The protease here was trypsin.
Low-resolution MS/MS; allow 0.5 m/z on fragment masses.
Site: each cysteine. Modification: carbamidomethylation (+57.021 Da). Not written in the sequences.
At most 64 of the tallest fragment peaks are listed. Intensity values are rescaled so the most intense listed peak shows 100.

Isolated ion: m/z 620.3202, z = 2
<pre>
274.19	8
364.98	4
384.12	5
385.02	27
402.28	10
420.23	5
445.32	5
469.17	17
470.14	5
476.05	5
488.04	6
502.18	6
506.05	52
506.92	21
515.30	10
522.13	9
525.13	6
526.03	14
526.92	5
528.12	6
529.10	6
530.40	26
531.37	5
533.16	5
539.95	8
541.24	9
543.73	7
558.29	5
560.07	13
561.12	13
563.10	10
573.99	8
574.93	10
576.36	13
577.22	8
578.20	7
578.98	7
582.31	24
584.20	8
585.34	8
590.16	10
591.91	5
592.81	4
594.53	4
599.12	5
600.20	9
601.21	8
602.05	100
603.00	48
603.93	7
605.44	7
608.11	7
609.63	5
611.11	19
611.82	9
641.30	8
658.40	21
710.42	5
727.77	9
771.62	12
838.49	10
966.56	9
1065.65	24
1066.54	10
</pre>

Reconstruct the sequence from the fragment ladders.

Taking the precursor at m/z 620.3202 with its charge of 2+, we get a neutral mass of 1238.626 Da.

From the C-terminus, the y series, with water plus one proton (19.018) as its origin:
y2 274.19: +255.17 = a gap consistent with R + V
y3 402.28: +128.09 = K/Q
y4 530.40: +128.12 = K/Q
y5 658.40: +128.00 = K/Q
y6 771.62: +113.22 = L/I
MH+ minus the last y ion: 468.01 = residues left unassigned

From a start of one proton (1.007), the b ions read from the N-terminal end:
b 469.17: +468.16 = residues left unassigned
b 582.31: +113.14 = L/I
b 710.42: +128.11 = K/Q
b 838.49: +128.07 = K/Q
b 966.56: +128.07 = K/Q
b 1065.65: +99.09 = V
The last b ion falls 155.97 short of MH+ minus water, which corresponds to R

Putting the steps together: (468.16 Da)L(K/Q)(K/Q)(K/Q)VR. This is not a full sequence. Mass does not tell L from I, so L stands for either.

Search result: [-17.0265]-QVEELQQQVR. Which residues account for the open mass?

[-17.0265]-QVEE weighs 468.186, for the gap of 468.16.
Whole peptide: calculated 1238.626 Da, measured 1238.626.

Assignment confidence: 0.99
Marked peaks:
530.40: y4
1065.65: b9
582.31: b5
658.40: y5
469.17: b4
771.62: y6
402.28: y3
515.30: y8 2+
1066.54: b9 isotope
838.49: b7
966.56: b8
274.19: y2
531.37: y4 isotope
470.14: b4 isotope
710.42: b6